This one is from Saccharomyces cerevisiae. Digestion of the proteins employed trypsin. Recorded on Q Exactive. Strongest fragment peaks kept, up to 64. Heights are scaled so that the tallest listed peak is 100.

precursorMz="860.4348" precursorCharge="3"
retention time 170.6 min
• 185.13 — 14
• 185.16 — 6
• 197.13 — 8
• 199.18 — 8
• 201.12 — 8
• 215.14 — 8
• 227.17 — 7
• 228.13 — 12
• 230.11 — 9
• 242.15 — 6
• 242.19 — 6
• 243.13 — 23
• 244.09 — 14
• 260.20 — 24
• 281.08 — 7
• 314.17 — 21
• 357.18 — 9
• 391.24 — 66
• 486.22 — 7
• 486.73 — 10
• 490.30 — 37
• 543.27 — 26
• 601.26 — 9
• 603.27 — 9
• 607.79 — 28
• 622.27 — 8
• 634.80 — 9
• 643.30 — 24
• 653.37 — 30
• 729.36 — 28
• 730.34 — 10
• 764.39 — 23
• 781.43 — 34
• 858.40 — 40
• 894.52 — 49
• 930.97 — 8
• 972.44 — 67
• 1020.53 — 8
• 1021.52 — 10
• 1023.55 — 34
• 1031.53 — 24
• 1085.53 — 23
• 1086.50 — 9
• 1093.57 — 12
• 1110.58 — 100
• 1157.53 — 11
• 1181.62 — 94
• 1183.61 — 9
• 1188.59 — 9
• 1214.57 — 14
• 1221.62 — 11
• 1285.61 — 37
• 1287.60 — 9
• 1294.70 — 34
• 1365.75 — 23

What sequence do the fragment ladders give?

Precursor m/z 860.4348, charge 3+, neutral mass 2578.283 Da.

y series, read from the C-terminus, beginning at water plus a proton (19.018):
y2 260.20: +241.18 = a gap that could be K + L/I
y3 391.24: +131.04 = M
y4 490.30: +99.06 = V
y5 653.37: +163.07 = Y
y6 781.43: +128.06 = Q
y7 894.52: +113.09 = L/I
y8 1023.55: +129.03 = E
y9 1110.58: +87.03 = S
y10 1181.62: +71.04 = A
y11 1294.70: +113.08 = L/I
y12 1365.75: +71.05 = A
Taking the last y ion from MH+ leaves 1213.54 = a gap that this step does not resolve

b ladder from the N-terminus, baseline proton = 1.007:
b? 729.36: +728.35 = a gap that this step does not resolve
b? 858.40: +129.04 = E
b? 972.44: +114.04 = N
b? 1085.53: +113.09 = L/I
b? 1214.57: +129.04 = E
b? 1285.61: +71.04 = A

Putting the steps together: <gap 728.35>ENLEALASELQYVM<gap 241.18>. This is not a full sequence. I and L are not distinguished.

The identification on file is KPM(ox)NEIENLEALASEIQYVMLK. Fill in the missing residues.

The gap of 728.35 is KPM(ox)NEI, calculated 728.353.
The gap of 241.18 is LK, calculated 241.179.
Whole peptide: calculated 2578.302 Da, measured 2578.283.

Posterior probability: 90%
Assignments: 1110.58 y9, 1181.62 y10, 972.44 b8, 391.24 y3, 894.52 y7, 858.40 b7, 1285.61 b11, 490.30 y4, 1294.70 y11, 781.43 y6, 1023.55 y8, 653.37 y5, 607.79 b10++, 729.36 b6, 543.27 b9++, 643.30 b11++, 260.20 y2, 764.39 y6-NH3, 1085.53 b9, 243.13 EI internal, 1365.75 y12, 314.17 LEA internal, 185.13 AL internal, 244.09 NE internal, 1214.57 b10, 1093.57 y9-NH3, 228.13 NL internal, 486.73 b8++, 1021.52 b9-CH4SO, 601.26 PM(ox)NEI internal, 634.80 b11-NH3++, 357.18 NEI internal, 215.14 EI-CO internal, 486.22 NEIE internal, 242.15 IQ internal, 242.19 y2-H2O